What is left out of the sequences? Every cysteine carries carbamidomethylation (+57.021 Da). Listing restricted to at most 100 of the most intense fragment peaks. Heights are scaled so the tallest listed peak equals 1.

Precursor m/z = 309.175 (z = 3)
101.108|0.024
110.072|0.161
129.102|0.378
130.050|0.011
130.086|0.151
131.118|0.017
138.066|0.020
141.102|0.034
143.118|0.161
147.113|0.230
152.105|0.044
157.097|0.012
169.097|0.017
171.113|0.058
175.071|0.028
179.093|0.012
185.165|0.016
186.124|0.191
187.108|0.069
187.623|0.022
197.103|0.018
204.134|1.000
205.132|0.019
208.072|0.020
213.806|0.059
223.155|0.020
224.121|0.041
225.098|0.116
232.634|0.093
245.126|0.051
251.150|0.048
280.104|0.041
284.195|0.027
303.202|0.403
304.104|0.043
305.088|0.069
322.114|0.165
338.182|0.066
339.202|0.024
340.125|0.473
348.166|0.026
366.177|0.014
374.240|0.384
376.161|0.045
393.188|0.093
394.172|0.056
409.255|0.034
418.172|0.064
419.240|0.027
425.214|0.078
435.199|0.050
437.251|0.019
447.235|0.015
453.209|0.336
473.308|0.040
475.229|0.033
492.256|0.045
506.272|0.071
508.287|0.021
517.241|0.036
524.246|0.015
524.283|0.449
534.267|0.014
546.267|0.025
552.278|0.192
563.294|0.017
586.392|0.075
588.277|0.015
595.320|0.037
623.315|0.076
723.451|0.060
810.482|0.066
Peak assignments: 147.113 y1 +K; 374.240 y3 +VQ; 187.623 y3²⁺; 473.308 y4 +V; 586.392 y5 +I; 723.451 y6 +H; 340.125 b3 +SDH; 453.209 b4 +I; 552.278 b5 +V; 129.102 y1-H2O; 130.086 y1-NH3; 322.114 b3-H2O; 435.199 b4-H2O; 534.267 b5-H2O; 175.071 a2; 425.214 a4; 524.283 a5; 366.177 internal DHI; 101.108 imm(K); 110.072 imm(H)
Likeliest peptide: SDHIVVQK, probability 99%
PTMs: none; Calculated mass: 924.5029 Da; Share of listed intensity explained: 48%; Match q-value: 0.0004; From protein: AP-3 complex subunit beta-2 (AP3B2, Q13367); Residues: 1007-1014; Species: Homo sapiens; Measured neutral mass: 924.503 Da; Order not shown by the fragments: S1-D2, V6-Q7

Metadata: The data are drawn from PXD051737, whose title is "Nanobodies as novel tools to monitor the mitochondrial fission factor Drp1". Organism: Homo sapiens. Recorded for this sample: strain: HEK293; material: cell lysate pull-down (bound fraction); extract: nanotrap immunoprecipitation. Protease: trypsin. The instrument in this experiment was Q Exactive HF. Processing: isotope clusters collapsed and converted to charge 1; other peaks left as measured.